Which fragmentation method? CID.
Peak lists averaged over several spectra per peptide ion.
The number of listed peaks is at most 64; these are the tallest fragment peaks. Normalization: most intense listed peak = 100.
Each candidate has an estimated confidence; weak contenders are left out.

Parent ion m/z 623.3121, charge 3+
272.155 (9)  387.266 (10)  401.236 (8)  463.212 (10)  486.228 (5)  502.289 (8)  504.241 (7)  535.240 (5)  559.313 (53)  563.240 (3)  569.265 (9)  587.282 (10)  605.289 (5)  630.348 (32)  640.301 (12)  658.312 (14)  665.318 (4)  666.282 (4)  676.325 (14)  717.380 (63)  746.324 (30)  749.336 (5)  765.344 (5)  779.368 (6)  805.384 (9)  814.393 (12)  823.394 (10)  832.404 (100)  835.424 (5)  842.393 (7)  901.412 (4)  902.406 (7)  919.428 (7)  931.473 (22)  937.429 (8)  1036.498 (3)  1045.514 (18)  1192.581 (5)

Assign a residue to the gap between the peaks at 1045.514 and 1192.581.
The observed gap, 147.067, agrees with the residue mass of phenylalanine (F), 147.068.

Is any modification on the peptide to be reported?
Negative.

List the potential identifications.
SALMTTAFNVDSAGDVIR, 99%

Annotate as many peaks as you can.
387.27: y(3)+; 502.29: y(4)+; 559.31: y(5)+; 630.35: y(6)+; 717.38: y(7)+; 832.40: y(8)+; 931.47: y(9)+; 1045.51: y(10)+; 1192.58: y(11)+; 272.16: b(3)+; 504.24: b(5)+; 605.29: b(6)+; 676.33: b(7)+; 823.39: b(8)+; 937.43: b(9)+; 1036.50: b(10)+; 814.39: y(8)-H2O+; 486.23: b(5)-H2O+; 587.28: b(6)-H2O+; 658.31: b(7)-H2O+; 805.38: b(8)-H2O+; 919.43: b(9)-H2O+